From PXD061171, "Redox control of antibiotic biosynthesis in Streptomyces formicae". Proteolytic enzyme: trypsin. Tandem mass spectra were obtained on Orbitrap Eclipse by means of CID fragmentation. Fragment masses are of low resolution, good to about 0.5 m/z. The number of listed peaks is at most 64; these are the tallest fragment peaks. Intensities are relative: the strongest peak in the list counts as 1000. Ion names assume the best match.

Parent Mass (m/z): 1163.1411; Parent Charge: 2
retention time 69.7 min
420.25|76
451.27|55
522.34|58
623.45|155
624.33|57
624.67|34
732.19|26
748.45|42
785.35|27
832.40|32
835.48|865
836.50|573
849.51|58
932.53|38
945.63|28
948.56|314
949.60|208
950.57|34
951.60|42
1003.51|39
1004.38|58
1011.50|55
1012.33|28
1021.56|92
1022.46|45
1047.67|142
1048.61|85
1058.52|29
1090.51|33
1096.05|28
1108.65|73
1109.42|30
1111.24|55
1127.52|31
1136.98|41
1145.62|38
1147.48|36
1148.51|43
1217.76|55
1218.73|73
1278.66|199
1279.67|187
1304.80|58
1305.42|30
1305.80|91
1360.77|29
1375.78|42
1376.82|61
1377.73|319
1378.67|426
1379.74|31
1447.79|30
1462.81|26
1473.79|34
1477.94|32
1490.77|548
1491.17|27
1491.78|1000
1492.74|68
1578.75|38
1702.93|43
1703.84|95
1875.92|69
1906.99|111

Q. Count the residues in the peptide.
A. 17 residues long.

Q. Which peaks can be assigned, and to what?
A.
451.27	y1
522.34	y2
623.45	y3
835.48	y5
948.56	y6
1047.67	y7
1217.76	y9
1304.80	y10
1375.78	y11
420.25	b1
748.45	b4
849.51	b5
1021.56	b7
1108.65	b8
1278.66	b10
1377.73	b11
1490.77	b12
1702.93	b14
832.40	b5-17
932.53	b6-18
1003.51	b7-18
1004.38	b7-17
1090.51	b8-18
1147.48	b9-18
1148.51	b9-17
1360.77	b11-17
1473.79	b12-17
1462.81	a12
624.33	y3 13C
836.50	y5 13C
949.60	y6 13C
1022.46	b7 13C
1048.61	y7 13C
1279.67	b10 13C

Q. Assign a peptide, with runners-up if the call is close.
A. [TMTpro]-DAEQTTASGLVIPDTAK[TMTpro]
P(correct): 0.99

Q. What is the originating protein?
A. Co-chaperonin GroES (groES, A0A291QE72), residues 23 to 39.

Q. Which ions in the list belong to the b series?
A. b1, b4, b5, b7, b8, b10, b11, b12 and b14.